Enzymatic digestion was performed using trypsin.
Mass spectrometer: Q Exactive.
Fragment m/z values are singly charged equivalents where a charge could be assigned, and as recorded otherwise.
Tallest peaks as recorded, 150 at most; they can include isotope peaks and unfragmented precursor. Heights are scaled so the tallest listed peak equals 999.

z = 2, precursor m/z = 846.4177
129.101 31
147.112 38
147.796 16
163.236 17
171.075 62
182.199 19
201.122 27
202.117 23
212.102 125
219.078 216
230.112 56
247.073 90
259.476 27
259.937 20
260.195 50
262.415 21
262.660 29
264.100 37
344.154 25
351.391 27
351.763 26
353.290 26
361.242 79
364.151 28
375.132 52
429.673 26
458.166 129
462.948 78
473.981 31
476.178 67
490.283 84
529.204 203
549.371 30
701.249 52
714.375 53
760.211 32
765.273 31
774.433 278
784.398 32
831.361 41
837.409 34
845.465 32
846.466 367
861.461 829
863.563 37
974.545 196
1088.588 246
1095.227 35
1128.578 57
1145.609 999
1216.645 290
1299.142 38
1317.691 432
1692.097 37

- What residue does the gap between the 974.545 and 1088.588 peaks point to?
  gap=114.043; residue=asparagine (N); residue mass=114.043

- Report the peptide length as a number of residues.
  Number of residues: 16.

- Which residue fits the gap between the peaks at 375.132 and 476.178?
  The interval measures 101.046 and matches threonine (T), residue mass 101.048.

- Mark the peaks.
  y1 at 147.11, y2 at 260.20, y3 at 361.24, y4 at 490.28, y7 at 774.43, y8 at 861.46, y9 at 974.55, y10 at 1088.59, y11 at 1145.61, y12 at 1216.65, y13 at 1317.69, b2 at 247.07, b3 at 375.13, b4 at 476.18, b8 at 831.36, y1-H2O at 129.10, y11-NH3 at 1128.58, y14-H2O++ at 714.38, b4-H2O at 458.17, b5-H2O at 529.20, b7-NH3 at 701.25, a2 at 219.08, precursor-H2O++ at 837.41, IS internal at 201.12, QT-CO internal at 202.12, QT-H2O internal at 212.10, QT internal at 230.11, TAGN internal at 344.15

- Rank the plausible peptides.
  DMQTAGNISGNLETIK
Match confidence: 99%

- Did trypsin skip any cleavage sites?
  No, none.

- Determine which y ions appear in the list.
  y1, y2, y3, y4, y7, y8, y9, y10, y11, y12 and y13.

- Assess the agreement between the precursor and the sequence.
  By calculation the m/z is 846.4171, which means an error of +0.7 ppm.